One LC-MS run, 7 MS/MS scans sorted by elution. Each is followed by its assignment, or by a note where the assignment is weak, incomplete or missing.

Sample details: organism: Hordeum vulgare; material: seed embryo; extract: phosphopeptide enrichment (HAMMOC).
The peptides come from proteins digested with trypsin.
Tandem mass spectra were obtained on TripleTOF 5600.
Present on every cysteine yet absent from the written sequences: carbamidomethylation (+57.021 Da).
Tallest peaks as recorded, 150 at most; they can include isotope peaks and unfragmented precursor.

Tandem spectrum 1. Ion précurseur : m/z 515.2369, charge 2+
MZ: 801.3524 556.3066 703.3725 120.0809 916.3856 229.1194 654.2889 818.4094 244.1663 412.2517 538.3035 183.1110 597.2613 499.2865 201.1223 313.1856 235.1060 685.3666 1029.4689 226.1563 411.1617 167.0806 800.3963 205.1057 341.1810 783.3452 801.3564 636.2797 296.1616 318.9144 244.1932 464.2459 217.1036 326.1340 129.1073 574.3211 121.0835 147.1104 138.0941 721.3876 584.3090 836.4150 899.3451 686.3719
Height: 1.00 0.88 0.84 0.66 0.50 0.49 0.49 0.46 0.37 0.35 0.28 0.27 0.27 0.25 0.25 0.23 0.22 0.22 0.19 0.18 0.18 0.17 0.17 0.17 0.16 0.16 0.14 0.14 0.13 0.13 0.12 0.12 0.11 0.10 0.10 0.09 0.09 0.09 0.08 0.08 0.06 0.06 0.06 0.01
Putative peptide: LDFGSVS(ph)PK
Est. probability: 0.99
Close rivals: none found
Precursor neutral mass: 1028.459 Da
Identified fragments: y7 801.3524, y6-H3PO4 556.3066, y7-H3PO4 703.3725, Imm-F 120.0809, y8 916.3856, b2 229.1194, y6 654.2889, y8-H3PO4 818.4094, y2 244.1663, y4-H3PO4 412.2517, y5 597.2613, y5-H3PO4 499.2865, a2 201.1223, y3-H3PO4 313.1856, parent 1029.4689, y2-H2O 226.1563, y3 411.1617, y7-H2O 783.3452, y6-H2O 636.2797, Imm-F isotope 121.0835, y1 147.1104, y8-NH3 899.3451

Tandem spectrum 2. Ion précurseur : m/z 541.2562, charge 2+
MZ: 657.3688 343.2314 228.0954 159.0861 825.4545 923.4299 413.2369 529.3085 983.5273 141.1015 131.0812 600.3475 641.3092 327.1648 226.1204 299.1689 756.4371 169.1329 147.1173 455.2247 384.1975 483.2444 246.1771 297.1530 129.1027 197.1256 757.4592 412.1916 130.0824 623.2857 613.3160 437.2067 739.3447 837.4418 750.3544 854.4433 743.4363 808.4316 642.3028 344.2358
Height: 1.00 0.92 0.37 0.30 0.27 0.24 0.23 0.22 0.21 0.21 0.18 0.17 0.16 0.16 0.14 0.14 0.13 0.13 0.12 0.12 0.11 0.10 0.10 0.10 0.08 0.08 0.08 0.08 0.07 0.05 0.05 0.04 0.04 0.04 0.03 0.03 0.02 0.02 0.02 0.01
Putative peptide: SAS(ph)VGAWPVK
Est. probability: 0.98
Close rivals: none found
Precursor neutral mass: 1080.498 Da
Identified fragments: y6 657.3688, y3 343.2314, b3-H3PO4 228.0954, y8-H3PO4 825.4545, y8 923.4299, y8-H3PO4 2+ 413.2369, y4 529.3085, a2 131.0812, y5 600.3475, b7-H3PO4 641.3092, b4-H3PO4 327.1648, y7 756.4371, internal PV-CO 169.1329, b6-H3PO4 455.2247, y2 246.1771, y1-H2O 129.1027, internal PV 197.1256, internal GAWP 412.1916, y3 isotope 344.2358

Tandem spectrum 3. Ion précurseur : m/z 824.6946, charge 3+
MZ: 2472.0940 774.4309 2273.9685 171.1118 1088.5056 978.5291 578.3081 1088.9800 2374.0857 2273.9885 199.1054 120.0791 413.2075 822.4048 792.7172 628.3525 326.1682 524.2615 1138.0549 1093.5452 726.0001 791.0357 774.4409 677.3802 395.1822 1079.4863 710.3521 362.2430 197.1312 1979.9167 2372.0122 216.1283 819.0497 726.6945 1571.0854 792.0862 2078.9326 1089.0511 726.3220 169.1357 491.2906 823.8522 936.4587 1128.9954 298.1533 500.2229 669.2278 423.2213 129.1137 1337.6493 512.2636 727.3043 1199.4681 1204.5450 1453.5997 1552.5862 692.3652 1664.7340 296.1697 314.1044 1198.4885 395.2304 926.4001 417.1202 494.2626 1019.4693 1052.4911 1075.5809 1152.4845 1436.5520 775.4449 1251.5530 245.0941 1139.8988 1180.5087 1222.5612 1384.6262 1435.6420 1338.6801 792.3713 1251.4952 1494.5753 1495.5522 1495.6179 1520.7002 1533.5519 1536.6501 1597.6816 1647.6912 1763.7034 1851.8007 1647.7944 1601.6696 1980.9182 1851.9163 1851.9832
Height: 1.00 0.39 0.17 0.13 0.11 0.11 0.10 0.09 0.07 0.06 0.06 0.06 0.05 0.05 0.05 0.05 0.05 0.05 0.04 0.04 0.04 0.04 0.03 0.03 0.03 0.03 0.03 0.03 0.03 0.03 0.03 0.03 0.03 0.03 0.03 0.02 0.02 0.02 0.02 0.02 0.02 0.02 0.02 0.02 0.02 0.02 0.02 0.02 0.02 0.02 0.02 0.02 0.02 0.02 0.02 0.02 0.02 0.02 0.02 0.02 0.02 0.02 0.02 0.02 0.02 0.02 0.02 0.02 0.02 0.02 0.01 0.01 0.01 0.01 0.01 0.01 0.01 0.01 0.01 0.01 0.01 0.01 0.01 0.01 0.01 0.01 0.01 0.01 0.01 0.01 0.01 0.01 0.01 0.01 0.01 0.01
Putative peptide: TPPVES(ph)VESEDEDGFPVSESKK
Est. probability: 0.50
Close rivals: TPPVESVES(ph)EDEDGFPVSESKK (prob. 0.50)
The peaks do not settle the modification site.
Precursor neutral mass: 2471.062 Da
Identified fragments (top candidate): y7 774.4309, y20 2273.9685, a2 171.1118, y20-H3PO4 2+ 1088.5056, y9 978.5291, y5 578.3081, y19 2+ 1088.9800, b2 199.1054, Imm-F 120.0791, internal PVE 326.1682, b5 524.2615, y10 1093.5452, y6 677.3802, y3 362.2430, y19-H3PO4 2078.9326, y4 491.2906, y20-NH3 2+ 1128.9954, internal PPVE 423.2213, b14-H3PO4 1453.5997, b7-H3PO4 692.3652, y15-H2O 1664.7340, b4 395.2304, b11-H3PO4 1152.4845, b13 1494.5753, b14-H2O 1533.5519, y14-NH3 1536.6501

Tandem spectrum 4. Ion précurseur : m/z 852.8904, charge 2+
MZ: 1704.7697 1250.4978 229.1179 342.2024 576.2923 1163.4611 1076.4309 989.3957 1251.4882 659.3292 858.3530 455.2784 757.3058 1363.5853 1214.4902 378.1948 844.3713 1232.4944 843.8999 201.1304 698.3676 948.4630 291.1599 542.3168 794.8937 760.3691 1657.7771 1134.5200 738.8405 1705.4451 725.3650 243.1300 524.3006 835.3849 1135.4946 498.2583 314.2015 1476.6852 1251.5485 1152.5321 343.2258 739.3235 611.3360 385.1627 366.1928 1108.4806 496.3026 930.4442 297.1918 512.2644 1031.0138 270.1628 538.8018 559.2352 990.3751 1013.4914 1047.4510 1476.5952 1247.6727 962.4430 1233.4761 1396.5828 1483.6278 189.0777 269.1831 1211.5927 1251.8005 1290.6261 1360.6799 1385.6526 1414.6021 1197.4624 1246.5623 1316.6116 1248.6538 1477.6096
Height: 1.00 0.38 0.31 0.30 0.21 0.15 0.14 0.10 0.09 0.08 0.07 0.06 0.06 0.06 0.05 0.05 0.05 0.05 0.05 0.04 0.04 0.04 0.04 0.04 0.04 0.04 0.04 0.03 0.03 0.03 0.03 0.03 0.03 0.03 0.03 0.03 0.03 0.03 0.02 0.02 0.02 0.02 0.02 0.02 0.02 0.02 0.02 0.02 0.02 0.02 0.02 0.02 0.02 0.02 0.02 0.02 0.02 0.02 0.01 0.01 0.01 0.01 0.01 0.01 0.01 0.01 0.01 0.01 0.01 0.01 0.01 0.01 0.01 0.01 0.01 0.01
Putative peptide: VELLSSSMTT(ph)PTSSGK
Est. probability: 0.98
Close rivals: none found
Precursor neutral mass: 1703.766 Da
Identified fragments: parent 1704.7697, y12 1250.4978, b2 229.1179, b3 342.2024, y6 576.2923, y11 1163.4611, y10 1076.4309, y9 989.3957, y7-H3PO4 659.3292, y8 858.3530, b4 455.2784, y7 757.3058, y13 1363.5853, y4 378.1948, parent-NH3 2+ 844.3713, y12-H2O 1232.4944, parent-H2O 2+ 843.8999, b7-H2O 698.3676, b9 948.4630, y3 291.1599, b5 542.3168, y8-H3PO4 760.3691, y14 2+ 738.8405, b5-H2O 524.3006, a3 314.2015, y14 1476.6852, y12-H3PO4 1152.5321, b6-H2O 611.3360, b9-H2O 930.4442, y12-NH3 1233.4761, b13-H2O 1396.5828, b14-H2O 1483.6278, b13 1414.6021, b13-H3PO4 1316.6116

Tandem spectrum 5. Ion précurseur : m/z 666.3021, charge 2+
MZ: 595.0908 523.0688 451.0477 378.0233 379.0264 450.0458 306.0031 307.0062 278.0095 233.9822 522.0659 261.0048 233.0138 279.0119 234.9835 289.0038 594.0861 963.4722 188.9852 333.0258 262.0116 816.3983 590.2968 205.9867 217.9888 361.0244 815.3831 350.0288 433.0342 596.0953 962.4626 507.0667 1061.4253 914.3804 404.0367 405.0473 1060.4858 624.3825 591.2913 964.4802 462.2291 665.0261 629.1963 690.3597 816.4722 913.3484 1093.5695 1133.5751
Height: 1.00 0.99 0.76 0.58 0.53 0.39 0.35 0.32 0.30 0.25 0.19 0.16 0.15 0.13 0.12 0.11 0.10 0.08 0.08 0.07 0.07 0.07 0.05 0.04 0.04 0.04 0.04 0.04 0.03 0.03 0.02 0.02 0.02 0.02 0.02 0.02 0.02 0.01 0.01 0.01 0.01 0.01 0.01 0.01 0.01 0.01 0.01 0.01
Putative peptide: T(ph)GIFGSVQESAR
Est. probability: 0.45
Close rivals: TGIFGS(ph)VQESAR (prob. 0.15); other (prob. 0.40)
The peaks do not settle the modification site.
Precursor neutral mass: 1330.590 Da
Identified fragments (top candidate): y9-NH3 963.4722, y8-NH3 816.3983, y5 590.2968, y9-H2O 962.4626, y9-NH3 isotope 964.4802, y4 462.2291, y10 1093.5695, y11-NH3 1133.5751

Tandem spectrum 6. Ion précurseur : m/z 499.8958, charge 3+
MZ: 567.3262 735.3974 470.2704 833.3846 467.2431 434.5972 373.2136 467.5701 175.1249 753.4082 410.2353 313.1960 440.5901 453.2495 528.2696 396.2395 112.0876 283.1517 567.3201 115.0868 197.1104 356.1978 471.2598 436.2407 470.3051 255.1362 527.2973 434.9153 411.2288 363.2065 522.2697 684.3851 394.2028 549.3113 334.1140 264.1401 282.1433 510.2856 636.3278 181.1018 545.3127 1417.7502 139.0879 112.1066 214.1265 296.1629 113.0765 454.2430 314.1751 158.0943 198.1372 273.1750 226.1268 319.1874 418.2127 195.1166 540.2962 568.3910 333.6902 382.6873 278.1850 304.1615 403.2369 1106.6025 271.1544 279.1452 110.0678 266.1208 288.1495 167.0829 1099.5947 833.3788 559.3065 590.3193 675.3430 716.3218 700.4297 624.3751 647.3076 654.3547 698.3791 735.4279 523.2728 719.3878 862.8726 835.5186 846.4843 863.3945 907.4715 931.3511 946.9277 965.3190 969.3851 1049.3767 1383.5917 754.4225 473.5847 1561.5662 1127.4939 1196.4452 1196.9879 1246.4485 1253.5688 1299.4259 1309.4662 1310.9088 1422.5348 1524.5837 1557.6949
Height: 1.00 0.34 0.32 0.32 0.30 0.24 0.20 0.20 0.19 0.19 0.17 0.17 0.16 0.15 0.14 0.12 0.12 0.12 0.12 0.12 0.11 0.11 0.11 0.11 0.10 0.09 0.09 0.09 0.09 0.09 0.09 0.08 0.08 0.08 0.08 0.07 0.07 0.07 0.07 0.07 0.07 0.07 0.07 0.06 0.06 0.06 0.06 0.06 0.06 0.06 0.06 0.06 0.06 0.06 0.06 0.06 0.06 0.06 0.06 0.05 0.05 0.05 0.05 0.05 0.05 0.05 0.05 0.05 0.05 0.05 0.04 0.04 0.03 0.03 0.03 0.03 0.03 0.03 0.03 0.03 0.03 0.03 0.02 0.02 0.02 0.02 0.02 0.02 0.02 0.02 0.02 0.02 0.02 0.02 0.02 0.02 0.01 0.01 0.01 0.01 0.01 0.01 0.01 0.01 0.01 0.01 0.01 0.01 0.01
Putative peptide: GRS(ph)INRS(ph)PPPTR
Est. probability: 0.99
Close rivals: none found
Precursor neutral mass: 1496.666 Da
Identified fragments: y5 567.3262, y4 470.2704, parent-H3PO4 3+ 467.2431, y3 373.2136, y4-NH3 453.2495, b4-H3PO4 396.2395, Imm-R-NH3 112.0876, b3-H3PO4 283.1517, y3-NH3 356.1978, y5-H2O 549.3113, b5-H3PO4 510.2856, b2 214.1265, y1-NH3 158.0943, b6-H3PO4 2+ 333.6902, b6 2+ 382.6873, b7-H3PO4 833.3788, y6-H2O 716.3218, b7 931.3511

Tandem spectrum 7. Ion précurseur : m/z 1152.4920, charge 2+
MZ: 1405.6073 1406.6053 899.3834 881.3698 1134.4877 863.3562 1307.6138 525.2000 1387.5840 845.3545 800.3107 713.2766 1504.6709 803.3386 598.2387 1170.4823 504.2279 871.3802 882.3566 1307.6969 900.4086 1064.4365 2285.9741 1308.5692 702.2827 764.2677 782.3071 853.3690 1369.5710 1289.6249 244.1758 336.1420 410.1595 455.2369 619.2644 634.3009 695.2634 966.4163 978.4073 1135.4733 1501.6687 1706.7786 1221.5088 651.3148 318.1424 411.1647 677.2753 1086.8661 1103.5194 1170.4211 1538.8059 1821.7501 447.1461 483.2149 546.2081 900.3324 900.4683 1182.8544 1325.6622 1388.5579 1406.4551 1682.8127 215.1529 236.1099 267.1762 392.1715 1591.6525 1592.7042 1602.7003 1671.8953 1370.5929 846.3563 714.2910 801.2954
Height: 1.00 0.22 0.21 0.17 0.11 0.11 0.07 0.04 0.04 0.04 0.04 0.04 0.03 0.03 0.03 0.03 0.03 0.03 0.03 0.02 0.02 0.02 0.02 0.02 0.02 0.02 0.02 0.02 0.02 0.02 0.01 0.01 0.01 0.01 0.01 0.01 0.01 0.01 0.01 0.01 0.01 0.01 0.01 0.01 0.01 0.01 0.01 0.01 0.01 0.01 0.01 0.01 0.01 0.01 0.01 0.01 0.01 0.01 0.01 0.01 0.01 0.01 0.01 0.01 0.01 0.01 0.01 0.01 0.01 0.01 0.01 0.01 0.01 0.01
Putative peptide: STFFDDSVPSSPAYTSGFS(ph)PK
Est. probability: 0.75
Close rivals: STFFDDSVPSSPAYTS(ph)GFSPK (prob. 0.10)
The peaks do not settle the modification site.
Precursor neutral mass: 2302.969 Da
Identified fragments (top candidate): y13 1405.6073, y13 isotope 1406.6053, b8 899.3834, b8-H2O 881.3698, y10 1134.4877, y13-H3PO4 1307.6138, internal FFDD 525.2000, y13-H2O 1387.5840, y16-NH3 2+ 845.3545, b7 800.3107, b6 713.2766, y14 1504.6709, y7 803.3386, y5-NH3 598.2387, b11 1170.4823, a8 871.3802, y12 1308.5692, y6 702.2827, b7-H2O 782.3071, b6-H2O 695.2634, y8 966.4163, b9-H2O 978.4073, b14 1501.6687, y11 1221.5088, b3-H2O 318.1424, parent-H3PO4 2+ 1103.5194, y17 1821.7501, b4 483.2149, y13-NH3 1388.5579, b15 1602.7003